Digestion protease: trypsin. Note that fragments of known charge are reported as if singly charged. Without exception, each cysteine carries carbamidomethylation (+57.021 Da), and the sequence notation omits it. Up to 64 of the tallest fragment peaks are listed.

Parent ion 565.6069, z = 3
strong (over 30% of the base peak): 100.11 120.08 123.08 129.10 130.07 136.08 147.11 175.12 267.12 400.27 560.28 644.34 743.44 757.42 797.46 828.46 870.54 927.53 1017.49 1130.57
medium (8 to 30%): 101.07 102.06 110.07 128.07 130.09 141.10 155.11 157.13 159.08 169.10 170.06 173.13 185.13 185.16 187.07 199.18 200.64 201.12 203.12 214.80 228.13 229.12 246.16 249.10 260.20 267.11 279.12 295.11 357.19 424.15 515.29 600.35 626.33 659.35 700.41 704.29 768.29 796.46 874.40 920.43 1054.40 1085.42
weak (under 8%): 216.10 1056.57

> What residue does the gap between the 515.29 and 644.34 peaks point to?
Taking the difference yields 129.05, in agreement with glutamate (E), residue mass 129.04.

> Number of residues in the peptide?
14 residues long.

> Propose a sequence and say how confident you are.
M(ox)FENTEVALEDPKR
Estimated probability: 0.99

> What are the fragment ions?
imm(E) 102.06
imm(F) 120.08
y1+ 175.12
y3++ 200.64
a2+ 267.12
b2+ 295.11
y3+ 400.27
b3+ 424.15
y4+ 515.29
y5-H2O+ 626.33
y5+ 644.34
b6-CH4SO+ 704.29
y6+ 757.42
b6+ 768.29
y7+ 828.46
b8-CH4SO+ 874.40
y8+ 927.53
y9+ 1056.57

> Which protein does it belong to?
Inositol hexakisphosphate and diphosphoinositol-pentakisphosphate kinase (LOC104242605, A0A1U7XVE5, Nicotiana sylvestris), residues 974 to 987 (other genes whose proteins hold it: 1).

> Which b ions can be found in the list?
b2, b3 and b6.

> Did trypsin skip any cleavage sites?
Yes, 1; the enzyme did not cut after K13.

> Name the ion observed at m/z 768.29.
Ion b6+ is the peak at m/z 768.29: the first 6 residues (MFENTE), charge 1+.